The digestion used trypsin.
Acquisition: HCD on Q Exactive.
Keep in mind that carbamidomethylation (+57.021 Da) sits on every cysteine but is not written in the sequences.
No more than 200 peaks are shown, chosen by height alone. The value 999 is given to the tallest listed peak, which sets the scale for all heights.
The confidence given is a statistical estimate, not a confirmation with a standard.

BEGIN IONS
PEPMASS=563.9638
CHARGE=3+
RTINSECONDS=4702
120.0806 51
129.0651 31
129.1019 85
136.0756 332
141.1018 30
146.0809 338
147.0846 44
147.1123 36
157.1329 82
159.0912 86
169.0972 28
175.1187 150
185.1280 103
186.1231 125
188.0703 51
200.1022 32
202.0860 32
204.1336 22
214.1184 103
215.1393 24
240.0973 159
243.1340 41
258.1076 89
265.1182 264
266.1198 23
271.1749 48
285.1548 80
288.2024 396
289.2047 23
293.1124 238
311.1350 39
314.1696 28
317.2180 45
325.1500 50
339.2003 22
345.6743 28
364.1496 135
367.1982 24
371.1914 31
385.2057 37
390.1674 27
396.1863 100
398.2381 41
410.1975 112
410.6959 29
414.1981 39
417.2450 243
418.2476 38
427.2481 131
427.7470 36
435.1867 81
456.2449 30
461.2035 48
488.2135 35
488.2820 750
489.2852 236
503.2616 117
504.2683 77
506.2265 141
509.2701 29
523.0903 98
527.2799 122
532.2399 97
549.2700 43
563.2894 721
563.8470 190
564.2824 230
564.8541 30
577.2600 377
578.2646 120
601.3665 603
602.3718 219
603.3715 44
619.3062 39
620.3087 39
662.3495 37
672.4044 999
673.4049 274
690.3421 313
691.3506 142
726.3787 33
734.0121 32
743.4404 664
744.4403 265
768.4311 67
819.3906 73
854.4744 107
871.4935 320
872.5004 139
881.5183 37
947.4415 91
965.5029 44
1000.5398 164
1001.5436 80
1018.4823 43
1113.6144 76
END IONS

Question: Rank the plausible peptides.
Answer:
#1 YEAAAALEQAALAELR, 99%

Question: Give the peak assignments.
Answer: 136.0756 is Y immonium; 157.1329 is int. AL-CO; 175.1187 is y1; 185.1280 is int. AL; 200.1022 is int. QA; 214.1184 is int. AAA; 215.1393 is int. LE-CO; 240.0973 is int. EQ-H2O; 243.1340 is int. LE; 258.1076 is int. EQ; 265.1182 is a2; 266.1198 is a2 iso1; 271.1749 is y2-NH3; 285.1548 is int. AAAA; 288.2024 is y2; 289.2047 is y2 iso1; 293.1124 is b2; 314.1696 is int. ALE; 364.1496 is b3; 371.1914 is int. LEQ; 385.2057 is int. AALE; 417.2450 is y3; 418.2476 is y3 iso1; 427.2481 is y8-H2O++; 427.7470 is y8-H2O++ iso1; 435.1867 is b4; 488.2135 is b5-H2O; 488.2820 is y4; 489.2852 is y4 iso1; 506.2265 is b5; 549.2700 is a6; 577.2600 is b6; 578.2646 is b6 iso1; 601.3665 is y5; 602.3718 is y5 iso1; 603.3715 is y5 iso2; 662.3495 is a7; 672.4044 is y6; 673.4049 is y6 iso1; 690.3421 is b7; 691.3506 is b7 iso1; 743.4404 is y7; 744.4403 is y7 iso1; 819.3906 is b8; 854.4744 is y8-NH3; 871.4935 is y8; 872.5004 is y8 iso1; 947.4415 is b9; 1000.5398 is y9; 1001.5436 is y9 iso1; 1018.4823 is b10; 1113.6144 is y10

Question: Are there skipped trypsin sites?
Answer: Missed sites: 0.

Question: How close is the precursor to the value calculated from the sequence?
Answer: Against the calculated m/z of 563.9651, the error is -2.2 ppm.